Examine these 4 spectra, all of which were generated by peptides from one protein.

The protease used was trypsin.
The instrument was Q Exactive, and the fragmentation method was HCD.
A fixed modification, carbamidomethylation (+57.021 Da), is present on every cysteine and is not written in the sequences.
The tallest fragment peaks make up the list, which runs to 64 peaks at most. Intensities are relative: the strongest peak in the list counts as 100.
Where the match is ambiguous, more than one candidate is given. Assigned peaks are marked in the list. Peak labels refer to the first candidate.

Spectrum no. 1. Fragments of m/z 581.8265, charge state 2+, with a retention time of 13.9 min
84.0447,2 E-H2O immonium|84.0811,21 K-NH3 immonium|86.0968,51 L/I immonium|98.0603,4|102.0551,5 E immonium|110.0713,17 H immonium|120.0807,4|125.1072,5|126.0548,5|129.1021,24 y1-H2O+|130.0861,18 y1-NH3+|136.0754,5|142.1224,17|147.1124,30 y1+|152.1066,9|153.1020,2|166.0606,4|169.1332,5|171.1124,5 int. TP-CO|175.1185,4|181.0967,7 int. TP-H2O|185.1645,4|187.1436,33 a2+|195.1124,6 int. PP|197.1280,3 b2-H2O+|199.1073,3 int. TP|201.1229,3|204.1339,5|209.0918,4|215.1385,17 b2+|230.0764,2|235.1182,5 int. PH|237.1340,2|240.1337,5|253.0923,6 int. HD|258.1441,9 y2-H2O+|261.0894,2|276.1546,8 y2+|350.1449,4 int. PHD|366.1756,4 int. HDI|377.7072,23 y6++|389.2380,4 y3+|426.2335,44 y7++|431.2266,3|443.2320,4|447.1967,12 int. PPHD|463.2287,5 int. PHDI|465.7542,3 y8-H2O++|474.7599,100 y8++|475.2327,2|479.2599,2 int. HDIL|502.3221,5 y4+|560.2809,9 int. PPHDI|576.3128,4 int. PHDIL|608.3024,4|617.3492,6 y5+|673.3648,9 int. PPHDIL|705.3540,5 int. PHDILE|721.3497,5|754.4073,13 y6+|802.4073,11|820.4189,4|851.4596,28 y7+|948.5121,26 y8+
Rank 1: LTPPHDILEK
Chance of being right: 99%

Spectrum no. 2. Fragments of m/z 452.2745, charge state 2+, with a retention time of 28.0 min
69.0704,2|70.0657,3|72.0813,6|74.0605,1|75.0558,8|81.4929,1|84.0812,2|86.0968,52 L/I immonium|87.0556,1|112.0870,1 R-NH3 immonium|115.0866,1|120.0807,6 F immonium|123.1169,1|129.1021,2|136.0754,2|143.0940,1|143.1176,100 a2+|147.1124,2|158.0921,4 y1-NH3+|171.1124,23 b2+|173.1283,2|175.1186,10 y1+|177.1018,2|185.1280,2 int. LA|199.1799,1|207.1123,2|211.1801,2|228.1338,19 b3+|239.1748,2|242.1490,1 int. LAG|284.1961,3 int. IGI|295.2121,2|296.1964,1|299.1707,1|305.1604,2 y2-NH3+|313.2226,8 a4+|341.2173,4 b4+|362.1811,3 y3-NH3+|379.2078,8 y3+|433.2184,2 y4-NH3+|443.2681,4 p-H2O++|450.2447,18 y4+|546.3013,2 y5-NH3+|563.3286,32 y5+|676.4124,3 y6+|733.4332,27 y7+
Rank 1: GIGILAGFR
Chance of being right: 99%

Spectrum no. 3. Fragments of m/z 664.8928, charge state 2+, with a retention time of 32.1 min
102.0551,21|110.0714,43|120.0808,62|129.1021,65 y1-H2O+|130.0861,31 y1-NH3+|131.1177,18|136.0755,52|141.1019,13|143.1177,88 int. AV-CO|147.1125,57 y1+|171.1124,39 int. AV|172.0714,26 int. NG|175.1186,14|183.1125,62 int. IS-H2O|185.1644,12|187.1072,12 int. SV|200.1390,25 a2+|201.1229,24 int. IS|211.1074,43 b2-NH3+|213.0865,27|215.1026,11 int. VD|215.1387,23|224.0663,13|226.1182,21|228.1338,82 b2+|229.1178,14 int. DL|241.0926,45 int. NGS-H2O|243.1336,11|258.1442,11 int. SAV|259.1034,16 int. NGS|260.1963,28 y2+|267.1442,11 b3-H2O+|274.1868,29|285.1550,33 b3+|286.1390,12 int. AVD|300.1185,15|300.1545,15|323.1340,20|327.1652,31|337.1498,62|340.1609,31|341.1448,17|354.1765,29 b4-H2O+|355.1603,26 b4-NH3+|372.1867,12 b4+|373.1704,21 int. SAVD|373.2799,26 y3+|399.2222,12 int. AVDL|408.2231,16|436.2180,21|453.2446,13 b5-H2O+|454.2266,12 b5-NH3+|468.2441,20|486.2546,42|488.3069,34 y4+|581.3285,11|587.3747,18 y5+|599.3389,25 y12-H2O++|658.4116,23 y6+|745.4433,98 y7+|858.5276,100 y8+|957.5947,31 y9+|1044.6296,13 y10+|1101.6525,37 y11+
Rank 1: LNGSVISAVDLIK
Chance of being right: 99%

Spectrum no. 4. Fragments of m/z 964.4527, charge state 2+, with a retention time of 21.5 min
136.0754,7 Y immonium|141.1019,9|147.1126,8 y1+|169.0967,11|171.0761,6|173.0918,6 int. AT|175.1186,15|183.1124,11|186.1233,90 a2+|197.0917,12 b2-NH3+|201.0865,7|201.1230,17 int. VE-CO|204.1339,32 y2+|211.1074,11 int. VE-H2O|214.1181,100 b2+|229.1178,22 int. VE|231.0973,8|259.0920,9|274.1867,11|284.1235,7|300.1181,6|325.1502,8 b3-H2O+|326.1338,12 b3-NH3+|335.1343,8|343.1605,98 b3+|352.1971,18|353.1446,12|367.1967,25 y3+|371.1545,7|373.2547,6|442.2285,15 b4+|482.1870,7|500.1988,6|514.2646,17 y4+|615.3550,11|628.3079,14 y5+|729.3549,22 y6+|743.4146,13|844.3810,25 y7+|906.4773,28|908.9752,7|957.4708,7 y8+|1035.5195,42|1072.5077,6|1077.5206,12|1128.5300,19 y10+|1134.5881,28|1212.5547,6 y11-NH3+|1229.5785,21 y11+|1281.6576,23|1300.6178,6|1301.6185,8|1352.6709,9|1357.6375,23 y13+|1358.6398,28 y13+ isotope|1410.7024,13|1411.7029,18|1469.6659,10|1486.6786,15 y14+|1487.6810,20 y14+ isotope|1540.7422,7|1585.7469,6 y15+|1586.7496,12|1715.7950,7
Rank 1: NVEVEGATGNIDTNFYGK
Chance of being right: 99%

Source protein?
Proposed homoserine kinase (Cthe_1292, A3DEZ5, Acetivibrio thermocellus).

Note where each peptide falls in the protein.
LTPPHDILEK (164-173), LNGSVISAVDLIK (239-251), GIGILAGFR (252-260), NVEVEGATGNIDTNFYGK (261-278).

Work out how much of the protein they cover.
They cover 50 of 402 residues (12%).